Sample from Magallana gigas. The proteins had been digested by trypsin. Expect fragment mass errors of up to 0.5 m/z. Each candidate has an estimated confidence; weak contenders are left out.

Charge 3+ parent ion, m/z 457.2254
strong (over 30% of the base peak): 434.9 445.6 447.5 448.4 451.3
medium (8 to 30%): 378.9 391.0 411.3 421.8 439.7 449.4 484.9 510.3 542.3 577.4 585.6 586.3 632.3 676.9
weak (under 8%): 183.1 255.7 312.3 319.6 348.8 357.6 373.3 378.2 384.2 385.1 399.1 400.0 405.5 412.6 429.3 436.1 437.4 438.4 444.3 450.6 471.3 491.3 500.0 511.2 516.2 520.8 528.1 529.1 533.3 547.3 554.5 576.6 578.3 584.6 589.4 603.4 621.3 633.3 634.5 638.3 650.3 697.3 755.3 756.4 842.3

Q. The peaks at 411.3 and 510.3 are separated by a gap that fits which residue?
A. Spacing 99.0 -> valine (V), residue mass 99.1.

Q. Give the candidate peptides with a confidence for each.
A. QASDGSWQVVHR - very strong

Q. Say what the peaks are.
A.
* 312.3 = y2+
* 391.0 = y10+++
* 411.3 = y3+
* 421.8 = b8-H2O++
* 451.3 = p-H2O+++
* 484.9 = y8++
* 510.3 = y4+
* 511.2 = y4+ isotope
* 542.3 = y9++
* 585.6 = y10++
* 638.3 = y5+